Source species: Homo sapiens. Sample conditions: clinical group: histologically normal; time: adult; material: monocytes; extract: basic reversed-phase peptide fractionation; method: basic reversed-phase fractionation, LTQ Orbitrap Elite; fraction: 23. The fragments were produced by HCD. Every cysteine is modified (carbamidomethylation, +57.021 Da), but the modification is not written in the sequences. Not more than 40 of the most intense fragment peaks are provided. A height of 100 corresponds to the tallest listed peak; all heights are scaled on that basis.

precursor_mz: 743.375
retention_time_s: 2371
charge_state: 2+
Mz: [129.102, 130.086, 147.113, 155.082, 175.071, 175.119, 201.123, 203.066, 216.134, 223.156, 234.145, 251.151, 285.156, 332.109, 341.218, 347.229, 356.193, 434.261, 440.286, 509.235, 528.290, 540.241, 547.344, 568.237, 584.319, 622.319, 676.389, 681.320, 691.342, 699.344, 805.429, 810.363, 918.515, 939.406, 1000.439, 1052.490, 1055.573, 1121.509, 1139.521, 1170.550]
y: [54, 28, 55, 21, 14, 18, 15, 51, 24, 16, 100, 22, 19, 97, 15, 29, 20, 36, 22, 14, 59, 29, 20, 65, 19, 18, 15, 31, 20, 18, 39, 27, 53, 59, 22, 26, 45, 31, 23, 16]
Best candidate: SDEVHLEELSLSK [99%]
Molecular formula: C63H104N16O25; Calculated monoisotopic mass: 1484.7359 Da; Organism: Homo sapiens
Assignments: 129.102: y1-H2O | 130.086: y1-NH3 | 147.113: y1 | 175.071: a2 | 201.123: LS internal | 203.066: b2 | 216.134: y2-H2O | 223.156: HL-CO internal | 234.145: y2 | 251.151: HL internal | 332.109: b3 | 347.229: y3 | 434.261: y4 | 509.235: HLEE internal | 528.290: y9++ | 540.241: a5 | 547.344: y5 | 568.237: b5 | 676.389: y6 | 681.320: b6 | 691.342: y12-NH3++ | 805.429: y7 | 810.363: b7 | 918.515: y8 | 939.406: b8 | 1052.490: b9 | 1055.573: y9 | 1121.509: b10-H2O | 1139.521: b10